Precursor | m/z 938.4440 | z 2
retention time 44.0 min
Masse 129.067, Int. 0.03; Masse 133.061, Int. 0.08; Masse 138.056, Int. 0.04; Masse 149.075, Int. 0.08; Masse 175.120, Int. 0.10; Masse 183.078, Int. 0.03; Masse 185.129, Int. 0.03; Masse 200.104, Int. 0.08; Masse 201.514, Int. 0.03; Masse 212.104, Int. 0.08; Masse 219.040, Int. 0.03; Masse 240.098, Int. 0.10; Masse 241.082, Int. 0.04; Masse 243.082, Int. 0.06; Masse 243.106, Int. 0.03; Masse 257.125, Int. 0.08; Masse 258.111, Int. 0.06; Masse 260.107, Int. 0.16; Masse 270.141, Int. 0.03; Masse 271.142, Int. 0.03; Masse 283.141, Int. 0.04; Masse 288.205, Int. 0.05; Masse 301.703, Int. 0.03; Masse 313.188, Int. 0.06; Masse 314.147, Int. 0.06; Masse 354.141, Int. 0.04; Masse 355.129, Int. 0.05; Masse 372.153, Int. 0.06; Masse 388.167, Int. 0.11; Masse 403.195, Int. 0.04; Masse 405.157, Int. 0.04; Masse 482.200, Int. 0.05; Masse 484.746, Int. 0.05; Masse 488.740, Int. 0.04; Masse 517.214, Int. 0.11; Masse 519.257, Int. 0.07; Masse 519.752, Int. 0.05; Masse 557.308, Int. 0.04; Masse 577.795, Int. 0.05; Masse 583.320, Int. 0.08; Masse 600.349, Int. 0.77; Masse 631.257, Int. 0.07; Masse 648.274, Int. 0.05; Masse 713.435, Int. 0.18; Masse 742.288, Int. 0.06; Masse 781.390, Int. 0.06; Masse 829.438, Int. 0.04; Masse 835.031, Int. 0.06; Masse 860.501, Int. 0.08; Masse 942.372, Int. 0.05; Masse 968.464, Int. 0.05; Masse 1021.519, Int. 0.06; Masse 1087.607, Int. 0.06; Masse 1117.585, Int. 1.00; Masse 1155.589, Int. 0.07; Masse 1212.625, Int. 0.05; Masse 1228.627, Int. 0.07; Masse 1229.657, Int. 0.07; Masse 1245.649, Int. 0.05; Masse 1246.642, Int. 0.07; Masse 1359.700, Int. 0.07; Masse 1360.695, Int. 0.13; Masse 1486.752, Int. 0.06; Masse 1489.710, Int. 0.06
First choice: MQQENQPC[Carbamidomethyl]FLPNTIR
Match confidence: confident, 99%
Monoisotopic mass: 1874.8767 Da
Cleavages seen: 10 of 14
Neutral mass: 1874.873 Da
Fragment ions: y1+ at 175.12, y2+ at 288.21, y5+ at 600.35, y6+ at 713.44, y7+ at 860.50, y9+ at 1117.59, y10+ at 1245.65, y11+ at 1359.70, b2+ at 260.11, b3+ at 388.17, b4+ at 517.21, b5+ at 631.26, y5-NH3+ at 583.32, y10-NH3+ at 1228.63, b2-NH3+ at 243.08, b6-NH3+ at 742.29, internal PN at 212.10, internal QE-H2O at 240.10, internal QQ at 257.13, internal QE at 258.11, internal QEN-H2O at 354.14, internal QEN at 372.15, y10+ iso1 at 1246.64

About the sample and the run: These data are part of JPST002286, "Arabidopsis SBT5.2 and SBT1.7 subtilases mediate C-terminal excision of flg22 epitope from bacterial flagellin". Sample conditions: organism: Arabidopsis thaliana; strain: Columbia; material: submerged culture medium; genotype: wild type; medium: B5 liquid medium with 1% sucrose; extract: Lys-C/trypsin digest. Protein digestion was performed with trypsin. Spectra from Q Exactive, fragmentation method HCD.